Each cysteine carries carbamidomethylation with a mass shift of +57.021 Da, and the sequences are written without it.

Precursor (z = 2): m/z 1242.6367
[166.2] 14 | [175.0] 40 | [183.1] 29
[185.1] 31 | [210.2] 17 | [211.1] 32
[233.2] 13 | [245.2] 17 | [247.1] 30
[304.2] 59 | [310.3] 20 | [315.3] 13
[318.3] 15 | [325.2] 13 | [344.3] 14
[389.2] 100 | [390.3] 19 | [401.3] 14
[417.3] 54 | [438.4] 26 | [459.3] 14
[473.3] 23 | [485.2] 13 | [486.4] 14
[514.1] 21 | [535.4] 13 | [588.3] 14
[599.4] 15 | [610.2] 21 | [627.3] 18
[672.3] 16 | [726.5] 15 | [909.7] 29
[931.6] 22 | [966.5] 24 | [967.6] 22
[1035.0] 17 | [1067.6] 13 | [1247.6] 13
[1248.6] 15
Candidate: VM[+15.9949]GLPIVQGDFPM[+15.9949]TGPGPQELIR
Confidence in the match: 99%
Modifications: oxidation on M2 and oxidation on M13
Formula: C110H178N28O33S2
Theoretical neutral mass: 2483.2553 Da
Mass error: +1.4 ppm
Share of listed intensity explained: 48%
Species: Salmonella phage
Precursor neutral mass: 2483.259 Da
Residues the ladder does not order: V1-M2, Q8-M13, P16-E20
Peak labels: y(1) (175.0), b(2) (247.1), b(3) (304.2), a(4) (389.2), y(3) (401.3), b(4) (417.3), a(5) (486.4), b(5) (514.1), a(6) (599.4), b(6) (627.3), b(7) (726.5), y(8) (909.7), y(9) (966.5), y(10) (1067.6)

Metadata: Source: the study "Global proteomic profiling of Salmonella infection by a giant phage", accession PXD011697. Sampled organism(s): Salmonella phage SPN3US. Recorded for this sample: material: cells; medium: M9CA medium with glucose. Digestion protease: trypsin. Acquired on Orbitrap Fusion Lumos. Fragment masses are of low resolution, good to about 0.5 m/z.